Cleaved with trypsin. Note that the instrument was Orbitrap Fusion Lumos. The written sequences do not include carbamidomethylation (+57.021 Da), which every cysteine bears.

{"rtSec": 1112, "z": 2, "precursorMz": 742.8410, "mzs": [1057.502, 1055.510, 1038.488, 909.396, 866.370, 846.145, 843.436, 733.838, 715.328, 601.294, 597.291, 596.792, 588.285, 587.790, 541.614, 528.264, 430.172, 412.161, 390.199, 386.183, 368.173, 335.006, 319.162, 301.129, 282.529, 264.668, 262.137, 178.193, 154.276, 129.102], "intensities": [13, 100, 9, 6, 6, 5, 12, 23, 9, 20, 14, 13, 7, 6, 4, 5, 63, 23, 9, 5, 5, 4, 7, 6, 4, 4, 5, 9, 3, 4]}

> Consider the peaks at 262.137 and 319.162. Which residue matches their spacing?
The step is 57.025; glycine (G) has residue mass 57.021 and matches it.

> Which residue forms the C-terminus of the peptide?
Lysine (K)

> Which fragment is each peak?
{"y2": 262.137, "y3": 319.162, "y4": 390.199, "y6": 601.294, "y7": 715.328, "y8": 843.436, "y10": 1055.510, "y10^2+": 528.264, "y11^2+": 596.792, "b3": 430.172, "y1-18": 129.102, "y10-17": 1038.488, "y11-18^2+": 587.790, "y11-17^2+": 588.285, "b3-18": 412.161, "b7-18": 866.370, "p-18^2+": 733.838, "YH internal": 301.129, "y11^2+ isotope": 597.291}

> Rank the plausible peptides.
EYHPDKNPNAGDK, 0.99

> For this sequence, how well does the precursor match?
A theoretical m/z of 742.8419 puts the error at -1.2 ppm.

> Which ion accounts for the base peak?
What appears at m/z 1055.510 is y10, namely the last 10 residues (PDKNPNAGDK), charge 1+.

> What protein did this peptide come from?
DnaJ homolog subfamily A member 2 (DNAJA2, O60884), residues 34 to 46.

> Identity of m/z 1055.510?
Peak at m/z 1055.510, assigned y10: the last 10 residues (PDKNPNAGDK), charge 1+.